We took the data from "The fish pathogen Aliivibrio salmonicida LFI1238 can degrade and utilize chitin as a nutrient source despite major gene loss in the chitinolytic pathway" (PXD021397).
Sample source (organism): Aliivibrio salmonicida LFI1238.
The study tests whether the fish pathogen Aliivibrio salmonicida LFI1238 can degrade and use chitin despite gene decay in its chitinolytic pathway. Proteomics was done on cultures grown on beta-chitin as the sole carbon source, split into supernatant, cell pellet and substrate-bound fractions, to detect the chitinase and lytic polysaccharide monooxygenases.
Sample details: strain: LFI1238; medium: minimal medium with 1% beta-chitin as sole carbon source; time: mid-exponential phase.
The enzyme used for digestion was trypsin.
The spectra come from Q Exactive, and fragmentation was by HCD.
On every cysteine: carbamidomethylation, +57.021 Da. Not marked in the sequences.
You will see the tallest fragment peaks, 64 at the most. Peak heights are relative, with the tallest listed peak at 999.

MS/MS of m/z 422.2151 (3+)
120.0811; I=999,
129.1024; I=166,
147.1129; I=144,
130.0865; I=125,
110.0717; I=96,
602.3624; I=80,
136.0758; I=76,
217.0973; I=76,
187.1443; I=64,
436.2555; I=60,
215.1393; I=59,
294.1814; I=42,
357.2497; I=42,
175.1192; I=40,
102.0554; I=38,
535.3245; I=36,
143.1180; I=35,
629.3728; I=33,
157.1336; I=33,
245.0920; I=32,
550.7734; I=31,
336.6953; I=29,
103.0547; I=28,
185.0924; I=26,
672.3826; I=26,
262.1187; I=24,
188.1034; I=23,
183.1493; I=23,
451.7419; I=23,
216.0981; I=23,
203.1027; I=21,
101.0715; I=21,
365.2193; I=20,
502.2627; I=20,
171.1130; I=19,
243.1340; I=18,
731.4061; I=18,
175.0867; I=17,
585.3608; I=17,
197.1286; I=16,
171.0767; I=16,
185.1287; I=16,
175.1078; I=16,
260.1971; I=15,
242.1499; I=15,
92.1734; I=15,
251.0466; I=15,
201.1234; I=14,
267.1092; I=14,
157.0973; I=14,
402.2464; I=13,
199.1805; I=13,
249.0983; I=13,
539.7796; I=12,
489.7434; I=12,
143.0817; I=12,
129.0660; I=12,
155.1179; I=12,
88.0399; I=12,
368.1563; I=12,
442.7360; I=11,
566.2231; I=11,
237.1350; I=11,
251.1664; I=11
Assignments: 120.0811 [imm. F], 129.1024 [y1-H2O], 147.1129 [y1], 130.0865 [y1-NH3], 110.0717 [imm. H], 436.2555 [y4], 294.1814 [y2], 102.0554 [imm. E], 535.3245 [y5], 143.1180 [internal VA-CO], 245.0920 [b2-NH3], 550.7734 [y10-NH3^2], 336.6953 [y6^2], 185.0924 [internal TT-H2O], 672.3826 [y6], 262.1187 [b2], 188.1034 [internal NT-CO], 451.7419 [y8^2], 216.0981 [internal NT], 203.1027 [internal TT], 365.2193 [y3], 502.2627 [y9^2], 171.1130 [internal VA], 175.1078 [internal TT-CO], 242.1499 [internal VAA], 267.1092 [internal EH], 249.0983 [internal EH-H2O], 143.0817 [internal AA], 368.1563 [internal TEH], 442.7360 [y8-H2O^2], 237.1350 [internal HV]
Suggested sequence: FNTTEHVAAFK, high, 99%
Mods: none
Formula: C58H85N15O17
Calculated mass: 1263.6248 Da
Cleavages seen: 8 of 10
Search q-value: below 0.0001
Precursor neutral mass: 1263.623 Da